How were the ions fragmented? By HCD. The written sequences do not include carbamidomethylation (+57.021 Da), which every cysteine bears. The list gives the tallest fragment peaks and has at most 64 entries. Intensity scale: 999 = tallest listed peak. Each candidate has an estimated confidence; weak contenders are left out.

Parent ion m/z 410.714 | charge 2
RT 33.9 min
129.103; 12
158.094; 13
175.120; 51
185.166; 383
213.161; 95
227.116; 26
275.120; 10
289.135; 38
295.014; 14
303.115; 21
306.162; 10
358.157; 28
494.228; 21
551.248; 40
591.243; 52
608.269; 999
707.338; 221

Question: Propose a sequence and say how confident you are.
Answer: IVGGGMMR [near certain]

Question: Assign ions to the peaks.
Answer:
  608.269 y6
  185.166 a2
  707.338 y7
  213.161 b2
  591.243 y6-NH3
  175.120 y1
  551.248 y5
  289.135 y2-NH3
  303.115 GGGM internal
  494.228 y4
  158.094 y1-NH3
  306.162 y2

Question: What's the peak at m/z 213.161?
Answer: The ion b2 accounts for m/z 213.161: the first 2 residues (IV), charge 1+.

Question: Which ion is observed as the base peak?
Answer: The ion y6 gives the peak at m/z 608.269; it corresponds to the last 6 residues (GGGMMR), charge 1+.